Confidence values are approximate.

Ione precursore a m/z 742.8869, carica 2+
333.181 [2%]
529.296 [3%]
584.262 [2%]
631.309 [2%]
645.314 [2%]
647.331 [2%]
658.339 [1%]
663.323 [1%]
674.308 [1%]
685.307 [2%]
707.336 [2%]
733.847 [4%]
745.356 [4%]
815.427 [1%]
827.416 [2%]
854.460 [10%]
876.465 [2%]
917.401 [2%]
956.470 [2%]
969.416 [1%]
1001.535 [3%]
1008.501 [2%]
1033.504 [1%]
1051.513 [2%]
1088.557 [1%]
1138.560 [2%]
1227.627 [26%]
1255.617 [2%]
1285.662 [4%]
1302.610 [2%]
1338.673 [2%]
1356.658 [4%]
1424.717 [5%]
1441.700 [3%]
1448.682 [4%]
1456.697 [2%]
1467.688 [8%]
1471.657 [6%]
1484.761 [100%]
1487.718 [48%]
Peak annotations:
- 1484.761: prec
- 1227.627: y11
- 854.460: y8
- 1356.658: y12
- 1001.535: y9
- 529.296: y5
- 631.309: b5
- 333.181: y3
- 1338.673: b12
- 827.416: b7
- 956.470: b8
- 658.339: y6
Proposed peptide: KEPEFPVEPVGEK - high, 99%
Mass error: +2.3 ppm | Explained intensity: 57% | Protein: Rho-associated protein kinase 2 (Rock2, P70336) | Measured neutral mass: 1483.759 Da | Order not shown by the fragments: P3-E4, P6-V7, P9-V10, G11-E12

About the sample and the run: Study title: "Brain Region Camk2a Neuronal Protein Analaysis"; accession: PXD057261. Taxon: Mus musculus. Sample details: extract: BONCAT-labelled protein enrichment (DBCO beads). Digest: trypsin. Instrument used: timsTOF Pro.